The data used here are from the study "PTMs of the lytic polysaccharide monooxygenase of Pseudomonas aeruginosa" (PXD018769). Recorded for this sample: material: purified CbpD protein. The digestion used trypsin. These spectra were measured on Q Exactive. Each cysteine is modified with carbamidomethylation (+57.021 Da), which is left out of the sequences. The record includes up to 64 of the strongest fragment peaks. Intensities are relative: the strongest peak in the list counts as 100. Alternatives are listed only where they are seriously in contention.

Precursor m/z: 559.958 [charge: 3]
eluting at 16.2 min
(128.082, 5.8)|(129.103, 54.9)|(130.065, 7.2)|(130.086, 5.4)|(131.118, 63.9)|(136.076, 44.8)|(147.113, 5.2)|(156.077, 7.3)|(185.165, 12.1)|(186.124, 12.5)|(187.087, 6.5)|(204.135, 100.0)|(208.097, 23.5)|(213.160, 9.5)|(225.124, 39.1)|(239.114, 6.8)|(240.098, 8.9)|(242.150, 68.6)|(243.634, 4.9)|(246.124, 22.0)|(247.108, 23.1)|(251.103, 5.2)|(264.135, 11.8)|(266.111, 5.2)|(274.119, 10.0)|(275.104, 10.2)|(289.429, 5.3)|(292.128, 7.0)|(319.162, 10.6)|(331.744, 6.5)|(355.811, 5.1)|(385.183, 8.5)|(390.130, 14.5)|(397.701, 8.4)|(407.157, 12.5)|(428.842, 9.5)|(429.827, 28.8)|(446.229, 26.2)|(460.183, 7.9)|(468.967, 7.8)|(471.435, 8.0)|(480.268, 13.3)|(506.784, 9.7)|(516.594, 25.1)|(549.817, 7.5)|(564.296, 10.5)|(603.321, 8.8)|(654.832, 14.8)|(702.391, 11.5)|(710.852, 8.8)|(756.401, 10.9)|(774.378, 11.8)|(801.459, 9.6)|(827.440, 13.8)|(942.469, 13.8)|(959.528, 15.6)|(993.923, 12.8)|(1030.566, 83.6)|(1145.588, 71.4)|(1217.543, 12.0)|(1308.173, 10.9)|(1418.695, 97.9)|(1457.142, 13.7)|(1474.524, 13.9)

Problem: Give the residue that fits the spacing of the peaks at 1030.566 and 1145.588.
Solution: Delta = 115.022; match: aspartate (D) (residue mass 115.027).

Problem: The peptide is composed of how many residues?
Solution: Residues: 16.

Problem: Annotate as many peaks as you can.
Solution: 147.113 [y1 +K], 204.135 [y2 +G], 319.162 [y3 +D], 603.321 [y6 +RGA], 702.391 [y7 +V], 801.459 [y8 +V], 959.528 [y10 +GT], 480.268 [y10(2+)], 1030.566 [y11 +A], 1145.588 [y12 +D], 654.832 [y13(2+) +Y], 242.150 [b2 +LQ], 129.103 [y1-H2O], 130.086 [y1-NH3], 186.124 [y2-H2O], 187.087 [y4-NH3(2+)], 506.784 [y11-H2O(2+)], 564.296 [y12-H2O(2+)], 1418.695 [y14-H2O], 774.378 [y15-NH3(2+)], 225.124 [b2-NH3], 264.135 [internal QY-CO], 292.128 [internal QY], 407.157 [internal QYD], 136.076 [immonium Y]

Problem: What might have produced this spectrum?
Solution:
1. LQQYDAGTVVRGADGK	firm, 99%